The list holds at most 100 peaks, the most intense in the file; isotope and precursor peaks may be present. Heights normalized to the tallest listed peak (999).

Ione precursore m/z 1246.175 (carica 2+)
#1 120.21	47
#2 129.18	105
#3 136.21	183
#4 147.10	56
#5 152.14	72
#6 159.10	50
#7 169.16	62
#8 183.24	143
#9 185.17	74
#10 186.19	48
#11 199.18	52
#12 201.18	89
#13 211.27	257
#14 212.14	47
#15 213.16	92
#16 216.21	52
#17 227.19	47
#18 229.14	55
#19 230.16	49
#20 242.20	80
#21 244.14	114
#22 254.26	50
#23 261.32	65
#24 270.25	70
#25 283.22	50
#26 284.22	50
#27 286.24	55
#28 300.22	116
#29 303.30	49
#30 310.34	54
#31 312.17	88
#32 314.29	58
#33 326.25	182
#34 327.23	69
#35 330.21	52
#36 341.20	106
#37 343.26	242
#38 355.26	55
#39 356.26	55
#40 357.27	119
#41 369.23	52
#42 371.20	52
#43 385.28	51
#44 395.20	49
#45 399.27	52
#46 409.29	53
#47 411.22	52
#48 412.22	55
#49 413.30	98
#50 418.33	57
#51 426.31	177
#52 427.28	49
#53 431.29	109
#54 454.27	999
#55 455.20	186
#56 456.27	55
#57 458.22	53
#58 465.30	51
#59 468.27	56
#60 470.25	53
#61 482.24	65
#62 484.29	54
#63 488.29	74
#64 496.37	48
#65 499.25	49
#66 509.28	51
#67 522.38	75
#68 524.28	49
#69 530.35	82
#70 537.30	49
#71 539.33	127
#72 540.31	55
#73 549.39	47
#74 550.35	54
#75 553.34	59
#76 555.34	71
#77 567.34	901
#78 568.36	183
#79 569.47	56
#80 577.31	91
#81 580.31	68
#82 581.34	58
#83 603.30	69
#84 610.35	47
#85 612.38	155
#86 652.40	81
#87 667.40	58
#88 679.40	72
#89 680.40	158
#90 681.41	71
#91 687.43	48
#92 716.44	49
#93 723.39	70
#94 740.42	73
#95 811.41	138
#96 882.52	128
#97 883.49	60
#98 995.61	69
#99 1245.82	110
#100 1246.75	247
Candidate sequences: {"(+26)-IADQLIVGGGIANTFIAAQGHDVGK": "90%"}
Modifications: an acetaldehyde adduct on the N-terminus
Monoisotopic mass: 2490.3231 Da
Intensity explained: 49%
Cleavages seen: 15 of 24
Protein match: Phosphoglycerate kinase (pgk, Q8XD03)
Organism: Escherichia coli
Measured neutral mass: 2490.335 Da
Residues whose order the peaks leave open: I1-A2, V7-A12, N13-F15, V23-G24
Marked peaks: imm F 120.21; y1-H2O 129.18; y1 147.10; a2 183.24; b2 211.27; y3-NH3 286.24; y3 303.30; b3 326.25; y4 418.33; a4 426.31; b4 454.27; b4 13C 455.20; y5-H2O 537.30; a5 539.33; b5-H2O 549.39; b5-NH3 550.35; y5 555.34; b5 567.34; b5 13C 568.36; y6 612.38; a6 652.40; y13^2 679.40; b6 680.40; b6 13C 681.41; y7-NH3 723.39; y7 740.42; y8 811.41; y9 882.52; y9 13C 883.49; y10 995.61

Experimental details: The biological material was derived from Escherichia coli. Recorded for this sample: material: cell pellet; medium: Mueller-Hinton II broth; time: overnight culture. The proteins underwent trypsin digestion. How were the spectra acquired? On Orbitrap Fusion Lumos, using HCD. Low-resolution MS/MS; allow 0.5 m/z on fragment masses.